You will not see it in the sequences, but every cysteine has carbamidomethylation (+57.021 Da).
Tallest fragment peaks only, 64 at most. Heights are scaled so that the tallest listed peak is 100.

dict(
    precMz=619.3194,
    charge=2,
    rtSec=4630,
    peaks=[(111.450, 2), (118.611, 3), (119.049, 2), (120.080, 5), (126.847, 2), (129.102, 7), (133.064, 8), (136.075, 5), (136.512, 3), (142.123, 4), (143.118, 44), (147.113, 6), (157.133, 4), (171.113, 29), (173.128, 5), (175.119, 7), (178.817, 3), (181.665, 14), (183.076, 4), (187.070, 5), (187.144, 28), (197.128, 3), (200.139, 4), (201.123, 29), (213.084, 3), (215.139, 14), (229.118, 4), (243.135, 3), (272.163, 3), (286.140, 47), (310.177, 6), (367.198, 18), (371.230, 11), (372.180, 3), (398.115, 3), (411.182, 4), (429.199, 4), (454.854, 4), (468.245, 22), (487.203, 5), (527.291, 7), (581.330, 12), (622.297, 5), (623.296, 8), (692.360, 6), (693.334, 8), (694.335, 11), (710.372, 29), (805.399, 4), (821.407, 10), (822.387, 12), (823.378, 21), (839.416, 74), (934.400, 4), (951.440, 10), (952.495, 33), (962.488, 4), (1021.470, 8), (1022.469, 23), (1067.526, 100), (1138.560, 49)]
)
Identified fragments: y1 +K = 147.113; y2 +Y = 310.177; y3 +G = 367.198; y4 +T = 468.245; y5 +L = 581.330; y6 +E = 710.372; y7 +E = 839.416; y8 +I = 952.495; y9 +D = 1067.526; y10 +A = 1138.560; b2 +VA = 171.113; b3 +D = 286.140; y1-H2O = 129.102; y6-H2O = 692.360; y7-H2O = 821.407; y7-NH3 = 822.387; a2 = 143.118; internal AD = 187.070; internal LT-CO = 187.144; internal LT-H2O = 197.128; internal DI-CO = 201.123; internal LT = 215.139; internal DI = 229.118; internal IE = 243.135; internal LTG = 272.163; internal IEE = 372.180; internal ADIE = 429.199; internal DIEE = 487.203; immonium Y = 136.075
Rank 1: VADIEELTGYK
Reliability: very strong, 99%
Modifications: none | Chemical formula: C55H88N12O20 | Calculated monoisotopic mass: 1236.6238 Da | Mass error: +0.4 ppm | Intensity explained: 75% | Bonds covered: 10 of 10 | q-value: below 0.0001 | Protein's organism: Mycobacterium tuberculosis | Measured neutral mass: 1236.624 Da | Stretches of unproven order: none

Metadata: The origin of the sample is Mycobacterium tuberculosis H37Rv. The digest was prepared with trypsin. The mass spectrometer was Orbitrap Eclipse.